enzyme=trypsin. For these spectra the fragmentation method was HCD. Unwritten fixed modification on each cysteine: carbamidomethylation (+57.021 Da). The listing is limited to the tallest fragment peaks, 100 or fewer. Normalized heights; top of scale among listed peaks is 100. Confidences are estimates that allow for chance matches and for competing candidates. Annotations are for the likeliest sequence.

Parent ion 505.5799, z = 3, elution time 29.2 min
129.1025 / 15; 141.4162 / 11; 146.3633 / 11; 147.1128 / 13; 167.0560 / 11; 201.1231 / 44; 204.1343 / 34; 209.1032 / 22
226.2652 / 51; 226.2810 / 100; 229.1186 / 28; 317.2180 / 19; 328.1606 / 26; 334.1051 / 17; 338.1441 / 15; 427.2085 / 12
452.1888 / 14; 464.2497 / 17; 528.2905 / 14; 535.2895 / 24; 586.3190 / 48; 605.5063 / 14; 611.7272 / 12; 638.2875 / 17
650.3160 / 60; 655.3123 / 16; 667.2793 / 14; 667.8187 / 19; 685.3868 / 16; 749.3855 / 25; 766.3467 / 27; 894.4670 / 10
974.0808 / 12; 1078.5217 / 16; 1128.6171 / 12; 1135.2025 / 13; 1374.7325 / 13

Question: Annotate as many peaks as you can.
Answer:
147.1128 → y1 +K
204.1343 → y2 +G
317.2180 → y3 +L
464.2497 → y4 +M[Oxidation]
535.2895 → y5 +A
650.3160 → y6 +D
749.3855 → y7 +V
1078.5217 → y10 +NSQ
229.1186 → b2 +VE
638.2875 → b6
766.3467 → b7 +Q
129.1025 → y1-H2O
586.3190 → y6-CH4SO
685.3868 → y7-CH4SO
201.1231 → a2
334.1051 → int. DAM[Oxidation]
338.1441 → int. EAH
452.1888 → int. EAHN

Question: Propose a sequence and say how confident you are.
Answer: VEAHNSQVDAM[Oxidation]LGK
ID confidence: 99%

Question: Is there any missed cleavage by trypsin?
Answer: Count: 0.

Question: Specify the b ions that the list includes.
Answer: b2, b6 and b7.

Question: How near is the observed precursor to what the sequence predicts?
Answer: Using the theoretical m/z of 505.5804, one obtains an error of -1.1 ppm.